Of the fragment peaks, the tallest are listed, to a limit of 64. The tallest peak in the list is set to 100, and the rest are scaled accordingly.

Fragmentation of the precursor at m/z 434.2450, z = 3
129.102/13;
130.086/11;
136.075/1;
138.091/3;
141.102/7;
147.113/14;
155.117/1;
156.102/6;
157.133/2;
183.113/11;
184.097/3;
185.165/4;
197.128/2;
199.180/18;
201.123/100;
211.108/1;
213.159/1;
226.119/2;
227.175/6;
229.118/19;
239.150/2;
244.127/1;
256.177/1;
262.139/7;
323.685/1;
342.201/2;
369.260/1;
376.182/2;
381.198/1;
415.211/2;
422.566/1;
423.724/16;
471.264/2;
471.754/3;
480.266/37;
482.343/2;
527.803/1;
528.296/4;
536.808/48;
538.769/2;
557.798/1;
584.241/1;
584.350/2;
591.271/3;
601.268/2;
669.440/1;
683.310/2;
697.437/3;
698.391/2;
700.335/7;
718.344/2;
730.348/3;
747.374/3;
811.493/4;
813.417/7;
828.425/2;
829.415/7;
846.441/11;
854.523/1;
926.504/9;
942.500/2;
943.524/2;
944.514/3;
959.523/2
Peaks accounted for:
201.123 → a2
536.808 → y9^2
480.266 → y8^2
229.118 → b2
199.180 → internal LL-28
423.724 → y7^2
147.113 → y1
129.102 → y1-18
130.086 → y1-17
846.441 → y7
829.415 → y7-17
262.139 → y2
227.175 → internal LL
185.165 → internal IV-28
528.296 → y9-17^2
747.374 → y6
471.754 → y8-17^2
730.348 → y6-17
591.271 → y5
959.523 → y8
376.182 → y3
342.201 → b3
471.264 → y8-18^2
942.500 → y8-17
828.425 → y7-18
482.343 → internal LIVR
584.350 → y10-18^2
415.211 → y7-17^2
369.260 → internal IVR
211.108 → b2-18
213.159 → internal IV
244.127 → y2-18
527.803 → y9-18^2
256.177 → internal VR
Assignment: DLLIVRSQNDK (confident, 99%)
Modifications: none
Chemical formula: C55H97N17O19
Monoisotopic mass: 1299.7147 Da
Explained intensity: 79%
From protein: Integrin alpha-1 (ITGA1, P56199)
Location: 828-838
Order not fixed by the main ion series: D1-L2, S7-Q8

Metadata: This sample is of Homo sapiens origin. Sample details: method: Q Exactive, LC-MS/MS. The proteins underwent trypsin digestion. MS2 fragmentation method: HCD.